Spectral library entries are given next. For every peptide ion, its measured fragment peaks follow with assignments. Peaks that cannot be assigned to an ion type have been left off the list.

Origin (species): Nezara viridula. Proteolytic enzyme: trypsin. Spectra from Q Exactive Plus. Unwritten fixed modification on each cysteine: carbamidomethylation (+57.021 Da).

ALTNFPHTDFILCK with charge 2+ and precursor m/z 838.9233
1370.711 (13) = b12; 1257.621 (19) = b11; 1144.533 (7) = b10; 1130.565 (100) = y9; 1033.510 (8) = y8; 896.455 (19) = y7; 830.413 (14) = p-NH3²⁺; 829.917 (12) = p-H2O²⁺
746.864 (17) = y12²⁺; 680.379 (7) = y5; 639.321 (7) = y10²⁺; 598.262 (6) = int PHTDF; 565.785 (22) = y9²⁺; 547.286 (18) = b5; 517.262 (14) = y8²⁺; 420.228 (25) = y3
400.219 (13) = b4; 382.208 (13) = b4-H2O; 363.165 (16) = int TNF; 307.143 (57) = y2; 216.098 (19) = int TN; 185.128 (23) = b2; 157.134 (22) = a2; 147.112 (16) = y1
133.043 (6) = C(cam) immonium; 130.086 (8) = y1-NH3; 129.102 (19) = y1-H2O; 120.081 (8) = F immonium
Estimated confidence: confident, 99%

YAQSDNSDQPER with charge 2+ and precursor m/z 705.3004
1175.490 (21) = y10; 1158.466 (19) = y10-NH3; 1157.484 (2) = y10-H2O; 1047.434 (100) = y9; 1030.405 (9) = y9-NH3; 1029.417 (3) = y9-H2O; 960.402 (39) = y8; 845.375 (33) = y7
731.337 (22) = y6; 644.301 (15) = y5; 588.252 (3) = y10²⁺; 579.245 (46) = y10-H2O²⁺; 529.274 (44) = y4; 512.246 (7) = y4-NH3; 511.264 (3) = y4-H2O; 401.215 (81) = y3
384.191 (7) = y3-NH3; 363.167 (19) = b3; 331.125 (3) = int QSD; 304.161 (2) = y2; 235.108 (32) = b2; 216.099 (4) = int QS; 207.113 (48) = a2; 200.104 (8) = int AQ
175.119 (19) = y1; 136.076 (61) = Y immonium; 101.072 (45) = Q immonium
Estimated confidence: confident, 99%